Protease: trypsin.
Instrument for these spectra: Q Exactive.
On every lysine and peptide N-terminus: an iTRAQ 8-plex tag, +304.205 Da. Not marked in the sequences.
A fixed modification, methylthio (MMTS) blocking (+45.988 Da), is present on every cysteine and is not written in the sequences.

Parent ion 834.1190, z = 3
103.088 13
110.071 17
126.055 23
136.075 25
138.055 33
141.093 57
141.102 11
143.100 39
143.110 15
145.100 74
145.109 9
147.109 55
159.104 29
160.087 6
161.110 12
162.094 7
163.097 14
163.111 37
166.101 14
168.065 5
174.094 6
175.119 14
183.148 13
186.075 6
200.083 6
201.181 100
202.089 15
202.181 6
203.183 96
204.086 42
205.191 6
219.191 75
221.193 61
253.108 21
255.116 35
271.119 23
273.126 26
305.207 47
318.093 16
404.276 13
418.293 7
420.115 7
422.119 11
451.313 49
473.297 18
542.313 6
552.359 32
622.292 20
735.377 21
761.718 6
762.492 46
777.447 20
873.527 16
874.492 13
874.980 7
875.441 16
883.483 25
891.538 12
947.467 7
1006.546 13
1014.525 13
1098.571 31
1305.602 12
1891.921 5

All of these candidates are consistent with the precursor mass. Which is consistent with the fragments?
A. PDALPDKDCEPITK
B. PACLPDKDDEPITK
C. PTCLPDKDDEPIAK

B, peptide PACLPDKDDEPITK.

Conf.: 99%
Fragment assignments: 305.207 tag ion, 451.313 y1, 473.297 b2, 552.359 y2, 622.292 b3, 735.377 b4, 762.492 y4, 777.447 y8++, 873.527 y5-H2O, 874.980 y10-NH3++, 883.483 y10++, 891.538 y5, 1014.525 y12++